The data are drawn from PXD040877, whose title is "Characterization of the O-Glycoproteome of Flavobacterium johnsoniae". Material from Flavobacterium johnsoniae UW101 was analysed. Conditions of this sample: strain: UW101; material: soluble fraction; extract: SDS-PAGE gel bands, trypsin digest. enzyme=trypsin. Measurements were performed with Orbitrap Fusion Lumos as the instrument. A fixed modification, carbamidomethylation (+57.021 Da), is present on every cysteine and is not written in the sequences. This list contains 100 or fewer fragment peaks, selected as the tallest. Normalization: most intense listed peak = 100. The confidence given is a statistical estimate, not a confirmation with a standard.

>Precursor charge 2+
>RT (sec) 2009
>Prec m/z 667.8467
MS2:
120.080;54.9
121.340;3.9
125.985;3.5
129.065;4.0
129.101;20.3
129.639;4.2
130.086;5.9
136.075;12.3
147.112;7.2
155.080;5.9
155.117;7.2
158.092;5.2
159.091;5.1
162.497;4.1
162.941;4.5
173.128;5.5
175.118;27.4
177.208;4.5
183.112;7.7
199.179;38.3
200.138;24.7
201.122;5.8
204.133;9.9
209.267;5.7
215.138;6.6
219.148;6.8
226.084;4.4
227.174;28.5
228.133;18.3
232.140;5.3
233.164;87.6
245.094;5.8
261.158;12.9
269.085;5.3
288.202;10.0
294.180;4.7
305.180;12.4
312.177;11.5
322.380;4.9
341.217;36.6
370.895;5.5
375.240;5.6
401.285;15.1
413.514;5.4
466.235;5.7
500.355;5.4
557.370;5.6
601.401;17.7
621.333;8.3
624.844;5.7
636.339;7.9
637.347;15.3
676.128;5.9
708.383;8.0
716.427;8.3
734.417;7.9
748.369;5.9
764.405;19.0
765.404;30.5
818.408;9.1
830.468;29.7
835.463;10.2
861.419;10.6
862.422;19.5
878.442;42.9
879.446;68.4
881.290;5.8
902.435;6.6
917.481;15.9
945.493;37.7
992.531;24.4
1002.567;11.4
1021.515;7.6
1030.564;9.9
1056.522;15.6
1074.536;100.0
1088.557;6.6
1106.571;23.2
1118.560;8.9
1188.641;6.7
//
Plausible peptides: {"FIEDNDTVIIR": "confident"}
Modifications: none
Calculated monoisotopic mass: 1333.6878 Da
Explained intensity: 36%
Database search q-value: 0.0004
Source protein: fumarylacetoacetase (Fjoh_3411, A5FED7)
Species: Flavobacterium johnsoniae
Peak annotations:
1074.54: y(9)
233.16: a(2)
120.08: Imm-F
945.49: y(8)
830.47: y(7)
175.12: y(1)
601.40: y(5)
1056.52: y(9)-H2O
401.29: y(3)
261.16: b(2)
288.20: y(2)
716.43: y(6)
500.36: y(4)
158.09: y(1)-NH3